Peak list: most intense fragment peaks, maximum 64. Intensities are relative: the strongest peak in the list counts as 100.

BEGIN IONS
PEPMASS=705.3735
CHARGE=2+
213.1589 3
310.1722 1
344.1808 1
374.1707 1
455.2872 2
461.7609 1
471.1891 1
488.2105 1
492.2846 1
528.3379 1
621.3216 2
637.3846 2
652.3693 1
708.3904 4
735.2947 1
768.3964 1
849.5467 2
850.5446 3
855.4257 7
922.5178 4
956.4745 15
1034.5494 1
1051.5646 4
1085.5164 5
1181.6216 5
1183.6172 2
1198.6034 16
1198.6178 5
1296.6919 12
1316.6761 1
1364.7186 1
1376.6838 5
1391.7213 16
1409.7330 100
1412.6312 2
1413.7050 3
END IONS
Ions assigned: 708.3904 (y6+), 922.5178 (y7+), 461.7609 (y7++), 1051.5646 (y8+), 1198.6178 (y9+), 488.2105 (b4+), 1034.5494 (y8-NH3+), 1181.6216 (y9-NH3+), 471.1891 (b4-NH3+)
Interpretation: NPFEK(hib)GDLYIK, probability 40%

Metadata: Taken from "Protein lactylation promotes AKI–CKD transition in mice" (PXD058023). Source organism: Mus musculus. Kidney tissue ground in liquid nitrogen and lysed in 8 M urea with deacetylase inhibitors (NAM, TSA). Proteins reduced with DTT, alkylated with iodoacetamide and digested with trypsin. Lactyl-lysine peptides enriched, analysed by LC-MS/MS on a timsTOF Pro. Sample details: material: kidney. The digestion used trypsin. The experiment used timsTOF Pro as its mass spectrometer. Fragments with a clear isotope pattern were recalculated as singly charged ions.